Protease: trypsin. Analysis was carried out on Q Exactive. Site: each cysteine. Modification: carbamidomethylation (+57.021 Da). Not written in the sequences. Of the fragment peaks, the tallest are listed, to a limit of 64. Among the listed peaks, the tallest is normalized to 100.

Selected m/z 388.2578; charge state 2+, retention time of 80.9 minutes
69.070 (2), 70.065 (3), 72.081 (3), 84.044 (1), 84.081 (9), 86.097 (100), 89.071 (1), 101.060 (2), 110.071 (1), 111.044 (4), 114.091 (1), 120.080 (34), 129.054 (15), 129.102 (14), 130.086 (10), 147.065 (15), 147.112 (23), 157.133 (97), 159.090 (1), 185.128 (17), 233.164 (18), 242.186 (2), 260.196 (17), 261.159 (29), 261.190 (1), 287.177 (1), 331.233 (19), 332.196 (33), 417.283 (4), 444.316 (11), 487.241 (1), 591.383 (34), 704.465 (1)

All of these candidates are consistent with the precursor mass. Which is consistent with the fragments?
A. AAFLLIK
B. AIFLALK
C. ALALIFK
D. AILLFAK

Candidate B, AIFLALK. b and y ions with a match: 3 for A, 8 for B, 4 for C and 4 for D.

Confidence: very strong
Ions assigned: imm(L/I) 86.10, a2 157.13, imm(F) 120.08, y5 591.38, b3 332.20, internal IF 261.16, y1 147.11, y3 331.23, internal IF-CO 233.16, b2 185.13, y2 260.20, y1-H2O 129.10, y4 444.32, y1-NH3 130.09, imm(K-NH3) 84.08, y2-H2O 242.19, y6 704.47